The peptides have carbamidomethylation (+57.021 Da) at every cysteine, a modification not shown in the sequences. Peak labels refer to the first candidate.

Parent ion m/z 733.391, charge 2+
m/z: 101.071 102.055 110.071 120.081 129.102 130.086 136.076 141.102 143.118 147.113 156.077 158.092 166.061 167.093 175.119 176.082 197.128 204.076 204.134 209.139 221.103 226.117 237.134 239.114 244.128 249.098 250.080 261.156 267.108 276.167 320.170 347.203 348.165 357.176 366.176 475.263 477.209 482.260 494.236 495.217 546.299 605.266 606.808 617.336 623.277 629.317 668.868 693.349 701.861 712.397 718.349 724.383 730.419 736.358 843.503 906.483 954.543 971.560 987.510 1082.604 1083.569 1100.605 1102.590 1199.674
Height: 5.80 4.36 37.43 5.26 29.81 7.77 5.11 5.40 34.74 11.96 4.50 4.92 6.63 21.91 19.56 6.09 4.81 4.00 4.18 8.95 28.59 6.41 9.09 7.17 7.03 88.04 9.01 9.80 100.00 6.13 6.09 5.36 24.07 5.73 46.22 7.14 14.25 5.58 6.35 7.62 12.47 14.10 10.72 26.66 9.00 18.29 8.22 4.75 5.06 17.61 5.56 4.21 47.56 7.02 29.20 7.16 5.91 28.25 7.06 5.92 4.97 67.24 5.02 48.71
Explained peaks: 175.119: y1; 276.167: y2; 347.203: y3; 475.263: y4; 546.299: y5; 617.336: y6; 730.419: y7; 843.503: y8; 971.560: y9; 1100.605: y10; 1199.674: y11; 668.868: y12²⁺; 267.108: b2; 366.176: b3; 495.217: b4; 623.277: b5; 736.358: b6; 158.092: y1-NH3; 954.543: y9-NH3; 1083.569: y10-NH3; 249.098: b2-H2O; 348.165: b3-H2O; 477.209: b4-H2O; 605.266: b5-H2O; 718.349: b6-H2O; 102.055: a1; 239.114: a2; 724.383: parent-H2O²⁺; 209.139: int. HV-CO; 237.134: int. HV; 357.176: int. VEQ; 494.236: int. HVEQ; 101.071: immonium Q; 110.071: immonium H
What it could be:
- EHVEQILAAQATR [very strong, 99%]
Calculated mass: 1464.7685 Da
Explained intensity: 70%
Protein: Dephospho-CoA kinase (coaE, P0A6J0)
Position in protein: 150-162
Precursor neutral mass: 1464.767 Da
Stretches of unproven order: none

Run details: The sample originates from Escherichia coli. The protein sample was treated with trypsin for digestion. MS2 spectra: HCD, acquired on Q Exactive.